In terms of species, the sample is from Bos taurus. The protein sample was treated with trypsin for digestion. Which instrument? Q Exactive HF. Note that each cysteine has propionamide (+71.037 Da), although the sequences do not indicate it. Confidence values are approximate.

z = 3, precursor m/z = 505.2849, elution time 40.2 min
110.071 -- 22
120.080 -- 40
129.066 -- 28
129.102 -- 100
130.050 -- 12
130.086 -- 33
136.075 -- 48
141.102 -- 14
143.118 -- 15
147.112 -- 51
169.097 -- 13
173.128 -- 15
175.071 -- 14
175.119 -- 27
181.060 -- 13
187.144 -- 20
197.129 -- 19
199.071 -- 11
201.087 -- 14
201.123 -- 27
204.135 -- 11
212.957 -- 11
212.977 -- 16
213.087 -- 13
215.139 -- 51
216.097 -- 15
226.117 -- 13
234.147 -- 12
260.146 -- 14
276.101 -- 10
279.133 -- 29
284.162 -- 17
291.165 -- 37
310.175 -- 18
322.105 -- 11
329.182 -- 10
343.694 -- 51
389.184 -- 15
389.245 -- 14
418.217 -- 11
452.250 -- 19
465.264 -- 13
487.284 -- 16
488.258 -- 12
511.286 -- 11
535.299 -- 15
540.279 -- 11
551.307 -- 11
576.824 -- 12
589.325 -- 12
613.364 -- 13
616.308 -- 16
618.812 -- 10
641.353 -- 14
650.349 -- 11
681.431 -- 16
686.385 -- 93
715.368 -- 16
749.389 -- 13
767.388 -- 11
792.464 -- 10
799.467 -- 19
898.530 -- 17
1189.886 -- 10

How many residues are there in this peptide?
Length: 14 residues.

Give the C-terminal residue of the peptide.
Lysine, symbol K.

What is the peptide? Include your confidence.
  AGVTCIVLPAENKK 0.99

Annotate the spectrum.
129.066 -> b2 | 129.102 -> y1-18 | 130.086 -> y1-17 | 147.112 -> y1 | 329.182 -> b4 | 343.694 -> y6^2+ | 389.184 -> internal TCI | 389.245 -> y3 | 540.279 -> internal PAENK | 589.325 -> y5 | 616.308 -> b6 | 686.385 -> y6 | 715.368 -> b7 | 799.467 -> y7 | 898.530 -> y8

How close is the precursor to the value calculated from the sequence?
m/z (calc) = 505.2851; error = -0.3 ppm.

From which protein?
Lon protease homolog, mitochondrial (LONP1, Q59HJ6), residues 907 to 920.